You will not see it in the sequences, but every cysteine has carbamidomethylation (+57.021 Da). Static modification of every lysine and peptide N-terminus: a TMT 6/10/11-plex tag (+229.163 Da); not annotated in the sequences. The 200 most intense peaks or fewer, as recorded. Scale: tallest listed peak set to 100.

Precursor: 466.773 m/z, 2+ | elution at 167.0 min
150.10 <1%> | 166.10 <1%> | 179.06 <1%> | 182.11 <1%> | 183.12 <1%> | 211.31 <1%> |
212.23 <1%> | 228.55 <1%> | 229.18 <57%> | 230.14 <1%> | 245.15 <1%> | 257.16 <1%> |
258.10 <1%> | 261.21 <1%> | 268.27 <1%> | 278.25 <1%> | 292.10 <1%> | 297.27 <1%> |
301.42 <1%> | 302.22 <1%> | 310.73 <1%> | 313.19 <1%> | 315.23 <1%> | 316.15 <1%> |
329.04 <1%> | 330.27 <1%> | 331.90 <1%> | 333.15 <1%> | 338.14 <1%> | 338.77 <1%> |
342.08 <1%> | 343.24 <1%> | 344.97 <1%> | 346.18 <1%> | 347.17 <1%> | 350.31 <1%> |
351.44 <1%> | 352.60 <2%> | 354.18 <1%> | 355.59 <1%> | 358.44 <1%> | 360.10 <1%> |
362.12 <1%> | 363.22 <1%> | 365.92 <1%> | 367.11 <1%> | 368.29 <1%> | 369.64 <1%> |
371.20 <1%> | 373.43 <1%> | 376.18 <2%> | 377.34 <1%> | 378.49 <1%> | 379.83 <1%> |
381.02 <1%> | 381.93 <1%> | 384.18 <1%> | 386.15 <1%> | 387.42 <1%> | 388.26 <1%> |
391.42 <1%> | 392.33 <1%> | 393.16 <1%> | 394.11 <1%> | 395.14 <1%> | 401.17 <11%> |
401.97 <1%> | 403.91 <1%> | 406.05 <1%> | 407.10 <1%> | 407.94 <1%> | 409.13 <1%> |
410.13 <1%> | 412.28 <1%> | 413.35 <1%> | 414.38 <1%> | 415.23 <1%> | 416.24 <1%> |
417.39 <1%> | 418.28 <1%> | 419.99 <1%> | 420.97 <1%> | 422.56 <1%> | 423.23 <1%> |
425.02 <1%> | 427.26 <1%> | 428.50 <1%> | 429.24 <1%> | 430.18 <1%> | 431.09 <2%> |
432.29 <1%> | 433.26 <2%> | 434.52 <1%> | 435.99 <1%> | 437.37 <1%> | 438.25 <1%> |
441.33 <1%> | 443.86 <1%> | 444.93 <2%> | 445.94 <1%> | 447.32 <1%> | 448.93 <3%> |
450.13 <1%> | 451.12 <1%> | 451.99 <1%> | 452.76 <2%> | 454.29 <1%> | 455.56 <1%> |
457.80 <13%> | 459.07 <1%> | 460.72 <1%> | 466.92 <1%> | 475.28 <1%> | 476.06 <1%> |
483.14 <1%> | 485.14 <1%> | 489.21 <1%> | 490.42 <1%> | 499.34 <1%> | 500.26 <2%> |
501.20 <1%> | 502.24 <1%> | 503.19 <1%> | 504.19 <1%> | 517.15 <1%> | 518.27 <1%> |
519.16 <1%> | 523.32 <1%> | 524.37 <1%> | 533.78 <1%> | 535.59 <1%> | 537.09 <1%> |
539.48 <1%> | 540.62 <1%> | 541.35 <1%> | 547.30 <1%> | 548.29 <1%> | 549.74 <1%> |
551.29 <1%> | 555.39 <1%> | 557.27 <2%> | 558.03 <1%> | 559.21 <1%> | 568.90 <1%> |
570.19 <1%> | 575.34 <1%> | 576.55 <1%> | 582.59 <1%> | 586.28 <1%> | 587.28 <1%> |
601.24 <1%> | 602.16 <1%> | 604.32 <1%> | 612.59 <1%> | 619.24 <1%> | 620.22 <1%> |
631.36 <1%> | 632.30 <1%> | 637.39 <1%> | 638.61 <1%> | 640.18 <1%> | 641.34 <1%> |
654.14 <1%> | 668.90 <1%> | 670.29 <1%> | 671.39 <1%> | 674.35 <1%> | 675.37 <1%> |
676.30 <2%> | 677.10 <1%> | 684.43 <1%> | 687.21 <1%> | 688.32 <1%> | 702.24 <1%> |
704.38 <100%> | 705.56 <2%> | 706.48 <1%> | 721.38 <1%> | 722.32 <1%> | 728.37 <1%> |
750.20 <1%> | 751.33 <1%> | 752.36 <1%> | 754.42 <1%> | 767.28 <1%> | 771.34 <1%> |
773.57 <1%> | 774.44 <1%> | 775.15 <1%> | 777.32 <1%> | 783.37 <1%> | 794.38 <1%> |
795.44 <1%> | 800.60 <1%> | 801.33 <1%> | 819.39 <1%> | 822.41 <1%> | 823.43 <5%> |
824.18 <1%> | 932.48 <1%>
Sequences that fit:
1) QAAGFPL - 98%
Backbone bonds with an ion: 3 of 6 | Protein match: Nicotinate-nucleotide pyrophosphorylase [carboxylating] (Qprt, Q5I0M2) | Residues: 190-196 | Species: Rattus norvegicus | Cleavage: one end was not made by the enzyme | Order taken from the database: Q1-A3, P6-L7
Fragment matches:
229.18: y2
376.18: y3
377.34: y3 13C
401.17: a2
457.80: precursor-18^2
500.26: b3
501.20: b3 13C
557.27: b4
676.30: a5
704.38: b5
705.56: b5 13C

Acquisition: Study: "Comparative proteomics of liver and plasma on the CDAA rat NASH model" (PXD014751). Species: Rattus norvegicus. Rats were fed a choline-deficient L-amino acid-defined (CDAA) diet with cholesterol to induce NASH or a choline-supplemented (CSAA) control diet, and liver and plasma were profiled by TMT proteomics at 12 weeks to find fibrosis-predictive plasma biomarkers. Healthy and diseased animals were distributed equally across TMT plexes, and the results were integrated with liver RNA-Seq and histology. Experimental condition: strain: Han Wistar (RjHan:WI); time: 12 weeks on diet; diet: CDAA and CSAA animals mixed in one TMT plex. Digestion of the proteins employed trypsin. Tandem mass spectra were obtained on Orbitrap Fusion Lumos by means of CID fragmentation. Fragment masses are of low resolution, good to about 0.5 m/z.